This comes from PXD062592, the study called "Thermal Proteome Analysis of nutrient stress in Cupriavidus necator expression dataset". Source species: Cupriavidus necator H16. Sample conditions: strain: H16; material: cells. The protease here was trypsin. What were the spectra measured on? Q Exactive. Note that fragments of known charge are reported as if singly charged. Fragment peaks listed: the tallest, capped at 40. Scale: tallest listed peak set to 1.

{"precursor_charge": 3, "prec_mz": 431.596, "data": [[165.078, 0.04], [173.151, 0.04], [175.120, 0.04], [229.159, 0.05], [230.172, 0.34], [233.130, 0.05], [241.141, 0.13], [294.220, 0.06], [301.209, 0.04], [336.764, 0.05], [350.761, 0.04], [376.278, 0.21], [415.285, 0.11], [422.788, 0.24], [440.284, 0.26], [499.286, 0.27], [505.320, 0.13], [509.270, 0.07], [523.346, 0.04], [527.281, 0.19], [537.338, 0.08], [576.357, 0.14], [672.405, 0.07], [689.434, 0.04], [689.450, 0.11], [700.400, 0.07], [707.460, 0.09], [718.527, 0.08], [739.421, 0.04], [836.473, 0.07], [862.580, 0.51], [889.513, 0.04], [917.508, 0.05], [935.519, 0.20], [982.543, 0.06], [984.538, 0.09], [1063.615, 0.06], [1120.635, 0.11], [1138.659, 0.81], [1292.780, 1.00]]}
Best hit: (tmt)-ARPYAEK(tmt)
Assignment confidence: 99%
Other contenders: nothing close
Modified residues: a TMT 6/10/11-plex tag on the N-terminus and a TMT 6/10/11-plex tag on K7
Monoisotopic mass: 1291.7654 Da
Backbone bonds with an ion: 6 of 6
Neutral mass: 1291.766 Da
Matched peaks:
1292.780: precursor
230.172: tag ion
440.284: b2-NH3
376.278: y1
576.357: y3
505.320: y2
537.338: b3-NH3
700.400: b4-NH3
836.473: y5
917.508: b6
229.159: b2++
739.421: y4
889.513: a6
301.209: b1